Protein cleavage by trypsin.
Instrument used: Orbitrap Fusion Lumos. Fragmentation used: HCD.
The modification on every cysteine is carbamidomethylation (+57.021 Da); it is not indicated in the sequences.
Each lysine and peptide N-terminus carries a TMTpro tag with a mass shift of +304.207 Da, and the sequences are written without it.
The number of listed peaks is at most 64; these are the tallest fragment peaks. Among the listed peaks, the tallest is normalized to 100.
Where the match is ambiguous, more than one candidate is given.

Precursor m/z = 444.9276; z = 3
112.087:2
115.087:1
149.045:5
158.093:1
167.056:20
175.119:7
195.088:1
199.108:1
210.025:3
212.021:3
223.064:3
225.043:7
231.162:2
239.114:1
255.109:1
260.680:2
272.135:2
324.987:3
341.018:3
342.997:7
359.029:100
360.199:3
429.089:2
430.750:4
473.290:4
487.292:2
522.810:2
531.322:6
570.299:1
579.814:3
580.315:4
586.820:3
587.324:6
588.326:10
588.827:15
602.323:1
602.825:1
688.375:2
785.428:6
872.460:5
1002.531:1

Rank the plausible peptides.
RSPTNLANR
Probability: 99%

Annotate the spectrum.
{"y1+": 175.119, "y3+": 360.199, "y5+": 587.324, "y6+": 688.375, "y7+": 785.428, "y8+": 872.460, "b1++": 231.162, "b5++": 430.750, "b6++": 487.292, "b7++": 522.810, "y1-NH3+": 158.093, "y2-NH3+": 272.135, "y5-NH3+": 570.299, "b2-NH3+": 531.322, "imm. R-NH3": 112.087}

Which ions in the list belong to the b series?
b1, b5, b6 and b7.

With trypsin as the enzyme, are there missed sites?
The count is 1, after R1.

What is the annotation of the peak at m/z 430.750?
m/z 430.750 corresponds to b5++, i.e. the first 5 residues (RSPTN), charge 2+.

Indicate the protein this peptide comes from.
Basement membrane-specific heparan sulfate proteoglycan core protein (Hspg2, Q05793), residues 3029 to 3037.